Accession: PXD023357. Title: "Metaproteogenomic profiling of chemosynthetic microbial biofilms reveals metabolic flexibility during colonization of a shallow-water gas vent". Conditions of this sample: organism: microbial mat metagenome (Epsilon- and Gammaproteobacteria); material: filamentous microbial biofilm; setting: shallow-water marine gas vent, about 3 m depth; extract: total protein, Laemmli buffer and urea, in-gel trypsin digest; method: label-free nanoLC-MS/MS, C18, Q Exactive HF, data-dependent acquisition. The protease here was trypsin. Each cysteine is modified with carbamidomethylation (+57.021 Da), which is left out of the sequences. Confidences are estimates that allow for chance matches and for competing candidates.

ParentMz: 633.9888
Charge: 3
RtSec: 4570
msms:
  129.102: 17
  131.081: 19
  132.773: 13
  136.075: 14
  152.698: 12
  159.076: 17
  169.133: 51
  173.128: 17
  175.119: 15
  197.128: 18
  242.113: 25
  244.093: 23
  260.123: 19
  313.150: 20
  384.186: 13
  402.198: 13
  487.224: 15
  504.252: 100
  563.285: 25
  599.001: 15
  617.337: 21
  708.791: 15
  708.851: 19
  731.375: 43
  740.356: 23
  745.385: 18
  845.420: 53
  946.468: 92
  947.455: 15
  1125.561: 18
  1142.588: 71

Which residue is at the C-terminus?
Arginine, i.e. R.

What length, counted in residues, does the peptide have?
It has 20 residues.

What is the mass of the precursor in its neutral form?
The neutral mass is 1898.945 Da, from (m/z − 1.00728) × 3.

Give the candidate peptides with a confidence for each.
SATAAGEGLPVTNNINTGGR
P(correct): 0.99
Competing matches: none found

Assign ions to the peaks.
a2 = 131.081; b2 = 159.076; internal-PV-CO = 169.133; y1 = 175.119; internal-PV = 197.128; b3-H2O = 242.113; internal-GEG = 244.093; b3 = 260.123; b4-H2O = 313.150; b5-H2O = 384.186; b5 = 402.198; y5-NH3 = 487.224; y5 = 504.252; y11-NH3^2 = 563.285; y6 = 617.337; y7 = 731.375; b9-H2O = 740.356; y8 = 845.420; y9 = 946.468; y11-NH3 = 1125.561; y11 = 1142.588

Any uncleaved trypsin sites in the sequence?
Missed sites: 0.

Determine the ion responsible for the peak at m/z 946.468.
Ion y9 is the peak at m/z 946.468: the last 9 residues (TNNINTGGR), charge 1+.

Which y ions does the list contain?
y1, y5, y6, y7, y8, y9 and y11.

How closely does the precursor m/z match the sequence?
Expected m/z 633.9888; deviation 0.0 ppm.